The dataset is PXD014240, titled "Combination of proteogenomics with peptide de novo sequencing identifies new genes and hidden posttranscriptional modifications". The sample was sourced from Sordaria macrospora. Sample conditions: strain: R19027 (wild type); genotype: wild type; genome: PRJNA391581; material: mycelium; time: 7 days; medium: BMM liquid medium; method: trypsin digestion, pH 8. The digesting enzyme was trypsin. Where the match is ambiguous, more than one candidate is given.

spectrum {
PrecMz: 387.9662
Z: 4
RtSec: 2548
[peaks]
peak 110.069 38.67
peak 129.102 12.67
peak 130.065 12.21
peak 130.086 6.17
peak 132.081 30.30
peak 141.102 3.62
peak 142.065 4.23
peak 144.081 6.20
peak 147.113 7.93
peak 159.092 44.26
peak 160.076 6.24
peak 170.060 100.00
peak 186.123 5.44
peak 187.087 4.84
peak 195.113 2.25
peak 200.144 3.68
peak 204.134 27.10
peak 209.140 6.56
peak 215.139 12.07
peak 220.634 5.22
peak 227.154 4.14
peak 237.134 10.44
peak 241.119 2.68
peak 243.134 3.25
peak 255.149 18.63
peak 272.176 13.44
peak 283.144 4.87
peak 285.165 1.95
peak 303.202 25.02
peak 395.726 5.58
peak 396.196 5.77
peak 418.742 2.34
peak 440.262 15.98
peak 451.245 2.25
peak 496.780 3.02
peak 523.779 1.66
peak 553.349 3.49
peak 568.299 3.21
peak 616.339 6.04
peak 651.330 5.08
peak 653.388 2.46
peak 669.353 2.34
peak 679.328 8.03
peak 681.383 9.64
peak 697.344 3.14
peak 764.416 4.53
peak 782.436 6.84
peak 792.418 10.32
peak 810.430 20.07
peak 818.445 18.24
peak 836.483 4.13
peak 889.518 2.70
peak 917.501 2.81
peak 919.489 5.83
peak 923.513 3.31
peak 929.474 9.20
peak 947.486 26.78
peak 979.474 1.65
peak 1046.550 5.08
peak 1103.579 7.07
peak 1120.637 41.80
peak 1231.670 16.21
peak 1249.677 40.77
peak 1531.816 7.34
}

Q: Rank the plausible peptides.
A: WIEGARPWLHVGK
Match probability: 99%

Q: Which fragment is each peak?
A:
- y(1)+ +K, 147.113
- y(2)+ +G, 204.134
- y(3)+ +V, 303.202
- y(4)+ +H, 440.262
- y(4)++, 220.634
- y(5)+ +L, 553.349
- y(7)+ +PW, 836.483
- y(7)++, 418.742
- y(10)+ +GAR, 1120.637
- y(11)+ +E, 1249.677
- b(7)+, 810.430
- y(1)-H2O+, 129.102
- y(1)-NH3+, 130.086
- y(2)-H2O+, 186.123
- y(11)-H2O+, 1231.670
- y(11)-H2O++, 616.339
- b(7)-H2O+, 792.418
- b(8)-NH3+, 979.474
- a(2)+, 272.176
- a(7)+, 782.436
- internal HV-CO, 209.140
- internal IE-CO, 215.139
- internal HV, 237.134
- internal IE, 243.134
- internal GAR, 285.165
- imm. W, 159.092

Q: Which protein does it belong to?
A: Glutamate dehydrogenase (SMACR_07546, A0A8S9A0U9), residues 292 to 304.

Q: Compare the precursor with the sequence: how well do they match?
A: Referenced to the computed m/z of 387.9663, the error is -0.3 ppm.